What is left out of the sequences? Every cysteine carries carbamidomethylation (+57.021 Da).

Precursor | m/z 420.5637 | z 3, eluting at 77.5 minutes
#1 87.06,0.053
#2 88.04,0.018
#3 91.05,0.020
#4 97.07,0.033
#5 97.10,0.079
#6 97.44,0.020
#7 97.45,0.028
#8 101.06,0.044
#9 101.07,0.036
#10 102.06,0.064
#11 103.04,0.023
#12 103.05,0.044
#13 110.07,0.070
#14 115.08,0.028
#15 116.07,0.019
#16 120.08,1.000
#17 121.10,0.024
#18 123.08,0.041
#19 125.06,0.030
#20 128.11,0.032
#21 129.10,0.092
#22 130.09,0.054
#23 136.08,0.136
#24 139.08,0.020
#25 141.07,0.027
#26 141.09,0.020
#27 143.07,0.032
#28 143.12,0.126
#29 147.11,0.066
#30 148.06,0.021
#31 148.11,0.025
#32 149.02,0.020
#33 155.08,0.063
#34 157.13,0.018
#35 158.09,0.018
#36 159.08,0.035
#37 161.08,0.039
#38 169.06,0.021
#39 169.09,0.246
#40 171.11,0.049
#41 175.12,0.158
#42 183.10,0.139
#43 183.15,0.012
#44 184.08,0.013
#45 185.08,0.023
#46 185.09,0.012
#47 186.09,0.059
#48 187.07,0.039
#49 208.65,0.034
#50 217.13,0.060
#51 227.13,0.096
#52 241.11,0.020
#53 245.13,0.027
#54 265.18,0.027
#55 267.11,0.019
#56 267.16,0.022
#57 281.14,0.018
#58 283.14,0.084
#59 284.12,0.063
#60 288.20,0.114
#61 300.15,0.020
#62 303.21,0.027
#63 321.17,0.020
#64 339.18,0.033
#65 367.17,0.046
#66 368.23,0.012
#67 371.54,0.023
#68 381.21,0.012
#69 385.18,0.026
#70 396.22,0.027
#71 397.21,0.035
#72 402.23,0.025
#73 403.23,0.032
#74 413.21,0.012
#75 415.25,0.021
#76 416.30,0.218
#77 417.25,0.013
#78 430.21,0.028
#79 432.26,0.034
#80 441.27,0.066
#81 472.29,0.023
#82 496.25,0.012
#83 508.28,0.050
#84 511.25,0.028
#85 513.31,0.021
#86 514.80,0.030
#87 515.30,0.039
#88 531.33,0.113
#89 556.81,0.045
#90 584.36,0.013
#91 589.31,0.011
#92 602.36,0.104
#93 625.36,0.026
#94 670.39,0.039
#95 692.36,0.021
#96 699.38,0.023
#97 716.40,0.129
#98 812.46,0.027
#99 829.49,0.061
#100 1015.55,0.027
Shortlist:
1. FPGQ[+0.9840]LNADLRK: probable
Modifications: deamidation on Q4
Share of listed intensity explained: 44%
Backbone bonds with an ion: 9 of 10
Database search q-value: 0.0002
Stretches of unproven order: G3-Q4
Assignments:
imm N	87.06
imm D	88.04
imm F	120.08
y1-H2O	129.10
y1-NH3	130.09
y1	147.11
y3²⁺	208.65
a2	217.13
internal PGQ[+0.9840]	284.12
internal GQ[+0.9840]L	300.15
y2	303.21
y10³⁺	371.54
internal PGQ[+0.9840]L	397.21
y7²⁺	415.25
y3	416.30
y9²⁺	508.28
internal PGQ[+0.9840]LN	511.25
y4-H2O	513.31
y4	531.33
y10²⁺	556.81
y5	602.36
y6-NH3	699.38
y6	716.40
y7-NH3	812.46
y7	829.49
y9	1015.55

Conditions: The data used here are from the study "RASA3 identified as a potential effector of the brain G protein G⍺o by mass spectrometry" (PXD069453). Biological source: Mus musculus. The sample: material: whole brain lysate immunoprecipitate; treatment: anti-Gαo IP, GTPγS; dose: 100 µM nucleotide; extract: gel plug in-gel tryptic digest. Digestion protease: trypsin. Spectra from Q Exactive Plus, fragmentation method HCD.